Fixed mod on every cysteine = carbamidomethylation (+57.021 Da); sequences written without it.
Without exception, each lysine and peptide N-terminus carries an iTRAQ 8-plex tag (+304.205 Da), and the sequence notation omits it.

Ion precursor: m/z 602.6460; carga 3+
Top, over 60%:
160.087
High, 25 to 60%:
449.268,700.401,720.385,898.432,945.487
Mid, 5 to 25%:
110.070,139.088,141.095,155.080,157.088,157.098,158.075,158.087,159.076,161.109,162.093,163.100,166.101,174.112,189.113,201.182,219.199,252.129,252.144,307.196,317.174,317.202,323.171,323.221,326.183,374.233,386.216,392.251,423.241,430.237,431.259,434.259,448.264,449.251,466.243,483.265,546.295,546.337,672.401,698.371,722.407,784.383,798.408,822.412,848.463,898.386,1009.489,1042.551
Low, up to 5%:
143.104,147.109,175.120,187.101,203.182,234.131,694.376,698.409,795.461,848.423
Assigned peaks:
175.120,y1 +R
386.216,y4 +PGG
483.265,y5 +P
784.383,y8 +PGM(ox)
1009.489,y11 +PGA
392.251,b1 +S
449.268,b2 +G
700.401,b5 +PPG
466.243,y5-NH3
720.385,y8-CH4SO
1042.551,y12-CH4SO
431.259,b2-H2O
672.401,a5
323.171,int PPGA
Likeliest peptide: SGPPGPPGAPGM(ox)PPGGR - high, 98%
Modifications: oxidation on M12
Elemental formula: C71[13C]7H124N23[15N]O23S
Monoisotopic mass: 1804.9197 Da
Precursor mass error: -2.0 ppm
Explained intensity: 26%
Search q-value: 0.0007
Source protein: Far upstream element-binding protein 2 (Khsrp, Q3U0V1)
Precursor neutral mass: 1804.916 Da
Stretches of unproven order: P3-G5, P7-A9, P10-M12, P14-G16

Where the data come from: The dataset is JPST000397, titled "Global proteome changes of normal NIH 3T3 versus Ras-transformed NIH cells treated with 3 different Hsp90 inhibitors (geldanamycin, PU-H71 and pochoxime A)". The biological material was derived from Mus musculus. Protease for the digest: trypsin. Instrument | TripleTOF 5600.